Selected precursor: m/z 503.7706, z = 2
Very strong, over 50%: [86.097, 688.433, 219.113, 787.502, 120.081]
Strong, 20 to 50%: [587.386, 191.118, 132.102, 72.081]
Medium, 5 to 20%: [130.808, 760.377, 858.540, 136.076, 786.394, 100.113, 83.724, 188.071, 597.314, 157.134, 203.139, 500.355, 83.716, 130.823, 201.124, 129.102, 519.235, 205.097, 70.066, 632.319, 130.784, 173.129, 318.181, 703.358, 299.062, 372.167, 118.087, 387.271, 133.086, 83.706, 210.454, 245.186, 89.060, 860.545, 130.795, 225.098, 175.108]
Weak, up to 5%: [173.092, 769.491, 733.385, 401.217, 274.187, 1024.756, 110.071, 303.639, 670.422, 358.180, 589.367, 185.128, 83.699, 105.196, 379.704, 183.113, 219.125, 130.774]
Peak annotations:
132.102	y(1)
203.139	y(2)
225.098	b(2)
372.167	b(3)
519.235	b(4)
632.319	b(5)
703.358	b(6)
185.128	y(2)-H2O
786.394	b(7)-H2O
86.097	imm. L/I
110.071	imm. H
120.081	imm. F
Candidate: SHFFLATAL
Probability: 99%
Close rivals: none in contention
Mods: none | Chemical formula: C49H71N11O12 | Theoretical neutral mass: 1005.5284 Da | Precursor mass error: -1.7 ppm | Bond coverage: 7 of 8 | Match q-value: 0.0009 | Protein: Versican core protein (VCAN, P13611) | Position in protein: 2203-2211 | Protein's organism: Homo sapiens | Order taken from the database: S1-H2
Further peaks fit a co-eluting peptide: FAVTSILRV, 2+, precursor 503.31. Ions: y(1) 118.087, b(2) 219.113, y(2) 274.187, b(3) 318.181, y(3) 387.271, y(4) 500.355, y(5) 587.386, y(6) 688.433, y(7) 787.502, y(8) 858.540

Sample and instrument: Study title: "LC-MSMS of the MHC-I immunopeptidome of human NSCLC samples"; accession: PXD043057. Biological source: Homo sapiens. Conditions of this sample: material: lung tumor tissue; clinical group: non-small cell lung carcinoma; extract: MHC class I immunoprecipitation (W6/32), eluted peptides. Which protease was used? None; the peptides were measured undigested. Measurements were performed with orbitrap as the instrument.